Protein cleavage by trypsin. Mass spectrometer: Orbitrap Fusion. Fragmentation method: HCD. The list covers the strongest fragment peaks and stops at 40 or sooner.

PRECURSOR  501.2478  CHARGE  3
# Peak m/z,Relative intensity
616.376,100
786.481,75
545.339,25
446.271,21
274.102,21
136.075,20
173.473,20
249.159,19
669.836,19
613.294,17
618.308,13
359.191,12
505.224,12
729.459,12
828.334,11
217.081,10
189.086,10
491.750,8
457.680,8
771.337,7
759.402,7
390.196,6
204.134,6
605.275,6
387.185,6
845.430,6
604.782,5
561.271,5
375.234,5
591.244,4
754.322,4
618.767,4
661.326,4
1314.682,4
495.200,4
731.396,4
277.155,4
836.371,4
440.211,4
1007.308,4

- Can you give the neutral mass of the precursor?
  By the relation M = (m/z − 1.00728) × 3, M is 1500.722 Da.

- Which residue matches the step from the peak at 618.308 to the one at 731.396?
  Measured gap 113.088 versus residue mass 113.084: a match to leucine or isoleucine (L/I).

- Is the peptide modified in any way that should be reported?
  Modifications to report: none.

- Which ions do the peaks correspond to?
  {"y2": 204.134, "y4": 390.196, "y5": 505.224, "y6": 618.308, "y7": 731.396, "y8": 845.430, "y9^2+": 491.750, "y11^2+": 613.294, "y12^2+": 669.836, "b2": 277.155, "b6": 771.337, "y11-17^2+": 604.782, "y12-17^2+": 661.326, "b6-17": 754.322, "a2": 249.159, "Y immonium": 136.075}

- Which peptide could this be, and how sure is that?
  YLNEHNILDGEGK, 99%
Another precursor seems to contribute: SEGIAVASLR, charge 2, m/z 501.78; its peaks: b2 217.081, b3 274.102, y3 375.234, b4 387.185, y4 446.271, y5 545.339, y6 616.376, y7 729.459, y8 786.481